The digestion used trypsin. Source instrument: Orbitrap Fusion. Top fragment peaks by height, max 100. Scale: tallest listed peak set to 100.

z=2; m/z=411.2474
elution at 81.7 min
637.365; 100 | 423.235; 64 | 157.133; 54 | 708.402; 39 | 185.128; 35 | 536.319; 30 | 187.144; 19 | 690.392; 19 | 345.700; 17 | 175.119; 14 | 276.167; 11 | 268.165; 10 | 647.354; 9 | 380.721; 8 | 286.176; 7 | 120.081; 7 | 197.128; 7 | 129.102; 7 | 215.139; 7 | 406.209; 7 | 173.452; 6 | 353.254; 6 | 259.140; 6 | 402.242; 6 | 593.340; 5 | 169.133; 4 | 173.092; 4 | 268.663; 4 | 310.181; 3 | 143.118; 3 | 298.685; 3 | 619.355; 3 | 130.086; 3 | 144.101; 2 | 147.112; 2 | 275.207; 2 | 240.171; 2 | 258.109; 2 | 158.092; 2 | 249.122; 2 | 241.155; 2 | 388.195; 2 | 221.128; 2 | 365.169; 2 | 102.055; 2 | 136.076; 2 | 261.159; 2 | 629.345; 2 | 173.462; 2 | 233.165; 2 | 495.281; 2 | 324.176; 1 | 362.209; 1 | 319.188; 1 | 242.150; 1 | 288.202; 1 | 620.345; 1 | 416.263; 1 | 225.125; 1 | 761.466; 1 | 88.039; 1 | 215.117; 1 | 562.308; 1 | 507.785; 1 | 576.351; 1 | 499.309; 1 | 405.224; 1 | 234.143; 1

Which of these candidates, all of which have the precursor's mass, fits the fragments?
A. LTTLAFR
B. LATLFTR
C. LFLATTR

The answer is B.

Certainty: very strong, 99%
Fragment ions:
y5+ 637.365
y3+ 423.235
a2+ 157.133
y6+ 708.402
b2+ 185.128
y4+ 536.319
int TL-CO 187.144
y6-H2O+ 690.392
y6-H2O++ 345.700
y1+ 175.119
y2+ 276.167
b3-H2O+ 268.165
b3+ 286.176
imm. F 120.081
int TL-H2O 197.128
int TL 215.139
y3-NH3+ 406.209
y2-NH3+ 259.140
parent-H2O++ 402.242
int AT 173.092
y4++ 268.663
y5-H2O++ 310.181
y5-H2O+ 619.355
y1-NH3+ 158.092
int FT 249.122
int FT-CO 221.128
int LF 261.159
int LF-CO 233.165
int TLF 362.209
y5++ 319.188
y5-NH3+ 620.345
y3-H2O+ 405.224